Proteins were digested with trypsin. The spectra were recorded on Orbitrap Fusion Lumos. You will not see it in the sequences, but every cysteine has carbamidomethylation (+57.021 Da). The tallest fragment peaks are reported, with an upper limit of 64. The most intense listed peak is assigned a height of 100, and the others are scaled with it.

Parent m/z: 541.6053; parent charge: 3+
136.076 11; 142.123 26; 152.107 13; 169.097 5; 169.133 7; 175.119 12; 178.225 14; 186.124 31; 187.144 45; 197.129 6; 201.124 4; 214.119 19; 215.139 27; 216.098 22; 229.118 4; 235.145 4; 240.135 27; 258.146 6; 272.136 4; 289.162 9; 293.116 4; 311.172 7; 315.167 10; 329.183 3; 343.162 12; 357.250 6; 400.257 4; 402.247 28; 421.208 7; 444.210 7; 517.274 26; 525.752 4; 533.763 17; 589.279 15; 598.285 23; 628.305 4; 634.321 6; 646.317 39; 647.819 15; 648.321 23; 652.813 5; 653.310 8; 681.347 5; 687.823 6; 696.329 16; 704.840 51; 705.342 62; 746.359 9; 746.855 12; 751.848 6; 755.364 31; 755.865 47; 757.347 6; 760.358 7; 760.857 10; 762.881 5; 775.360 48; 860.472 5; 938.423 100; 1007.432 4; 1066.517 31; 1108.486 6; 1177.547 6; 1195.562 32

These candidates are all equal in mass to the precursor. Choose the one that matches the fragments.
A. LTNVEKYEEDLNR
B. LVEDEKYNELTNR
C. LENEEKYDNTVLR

Final answer: A, LTNVEKYEEDLNR. The counts of b and y ions that match are 16 for A, 3 for B and 2 for C.

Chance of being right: 0.99
Fragment assignments:
136.076 → immonium Y
175.119 → y1+
186.124 → int. NV-CO
187.144 → a2+
197.129 → b2-H2O+
201.124 → int. VE-CO
214.119 → int. NV
215.139 → b2+
216.098 → int. TN
229.118 → int. VE
240.135 → int. EK-H2O
258.146 → int. EK
272.136 → y2-NH3+
289.162 → y2+
293.116 → int. YE
311.172 → b3-H2O+
315.167 → int. TNV
329.183 → b3+
343.162 → int. NVE
402.247 → y3+
421.208 → int. EKY
444.210 → int. TNVE
517.274 → y4+
533.763 → y8++
589.279 → y9-H2O++
598.285 → y9++
628.305 → y5-H2O+
646.317 → y5+
647.819 → y10++
648.321 → y10++ iso1
696.329 → y11-NH3++
704.840 → y11++
705.342 → y11++ iso1
746.359 → y12-H2O++
746.855 → y12-NH3++
755.364 → y12++
755.865 → y12++ iso1
757.347 → y6-H2O+
775.360 → y6+
938.423 → y7+
1066.517 → y8+
1177.547 → y9-H2O+
1195.562 → y9+